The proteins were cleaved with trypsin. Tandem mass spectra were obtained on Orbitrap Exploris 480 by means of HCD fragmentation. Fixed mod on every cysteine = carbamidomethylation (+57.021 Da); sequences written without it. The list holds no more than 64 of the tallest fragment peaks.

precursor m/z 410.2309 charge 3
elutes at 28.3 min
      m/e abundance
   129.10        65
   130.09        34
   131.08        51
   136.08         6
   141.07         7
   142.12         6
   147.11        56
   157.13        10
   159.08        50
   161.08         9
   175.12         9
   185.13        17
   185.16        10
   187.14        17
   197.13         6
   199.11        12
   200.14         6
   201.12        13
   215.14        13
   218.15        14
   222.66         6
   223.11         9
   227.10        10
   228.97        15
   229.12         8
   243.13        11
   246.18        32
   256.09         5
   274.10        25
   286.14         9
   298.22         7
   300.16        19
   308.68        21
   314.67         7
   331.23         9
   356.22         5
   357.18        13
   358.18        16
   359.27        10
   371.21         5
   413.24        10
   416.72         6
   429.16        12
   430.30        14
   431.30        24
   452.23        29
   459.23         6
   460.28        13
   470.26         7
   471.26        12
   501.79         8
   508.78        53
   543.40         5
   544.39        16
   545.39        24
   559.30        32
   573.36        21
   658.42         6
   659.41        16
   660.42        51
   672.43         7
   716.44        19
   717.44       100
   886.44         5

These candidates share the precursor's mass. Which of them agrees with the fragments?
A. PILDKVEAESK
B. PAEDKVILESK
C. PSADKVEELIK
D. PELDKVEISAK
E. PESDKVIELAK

Answer: E
How many b and y ions does each candidate match? 1 for A, 1 for B, 2 for C, 4 for D and 9 for E.

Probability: 99%
Peaks accounted for: 129.10 is y1-H2O | 147.11 is y1 | 130.09 is y1-NH3 | 573.36 is y5 | 218.15 is y2 | 460.28 is y4 | 201.12 is y2-NH3 | 429.16 is b4 | 199.11 is a2 | 227.10 is b2 | 331.23 is y3 | 286.14 is a3 | 501.79 is y9++ | 672.43 is y6 | 200.14 is y2-H2O